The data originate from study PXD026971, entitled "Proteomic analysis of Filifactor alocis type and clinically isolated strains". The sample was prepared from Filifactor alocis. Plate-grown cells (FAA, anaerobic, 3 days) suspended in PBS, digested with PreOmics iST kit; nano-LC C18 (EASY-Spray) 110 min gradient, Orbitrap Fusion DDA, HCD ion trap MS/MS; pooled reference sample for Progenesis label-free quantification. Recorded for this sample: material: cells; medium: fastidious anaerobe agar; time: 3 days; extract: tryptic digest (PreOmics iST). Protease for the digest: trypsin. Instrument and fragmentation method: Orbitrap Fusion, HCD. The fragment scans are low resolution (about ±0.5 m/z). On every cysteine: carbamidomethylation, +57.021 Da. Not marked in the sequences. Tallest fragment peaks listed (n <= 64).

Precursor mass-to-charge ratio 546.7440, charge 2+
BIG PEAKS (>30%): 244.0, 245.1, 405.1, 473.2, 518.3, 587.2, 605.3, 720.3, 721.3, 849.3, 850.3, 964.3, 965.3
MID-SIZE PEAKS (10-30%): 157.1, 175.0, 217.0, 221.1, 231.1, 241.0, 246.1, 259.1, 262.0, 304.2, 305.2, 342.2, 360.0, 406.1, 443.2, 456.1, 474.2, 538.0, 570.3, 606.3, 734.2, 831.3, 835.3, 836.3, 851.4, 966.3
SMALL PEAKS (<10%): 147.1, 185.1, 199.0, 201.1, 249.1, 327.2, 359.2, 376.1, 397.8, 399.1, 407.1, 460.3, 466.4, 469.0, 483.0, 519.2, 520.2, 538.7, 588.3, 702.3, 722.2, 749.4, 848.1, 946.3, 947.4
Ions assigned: {"720.3": "y(6)+", "605.3": "y(5)+", "721.3": "y(6)+ M+1", "964.3": "y(8)+", "244.0": "b(3)+", "405.1": "y(3)+", "965.3": "y(8)+ M+1", "849.3": "y(7)+", "518.3": "y(4)+ or y(9)++", "606.3": "y(5)+ M+1", "406.1": "y(3)+ M+1", "175.0": "y(1)+", "157.1": "y(1)-H2O+", "304.2": "y(2)+", "831.3": "y(7)-H2O+", "538.0": "prec-H2O++", "702.3": "y(6)-H2O+", "946.3": "y(8)-H2O+"}
Match: GADEDSLTER (near certain)
PTMs: none
Calculated monoisotopic mass: 1091.4731 Da
Error: +0.3 ppm
Protein match: Ankyrin repeat protein (HMPREF0389_00725, D6GPV2)
Location: 321-330
Taxon: Filifactor alocis
Neutral mass: 1091.473 Da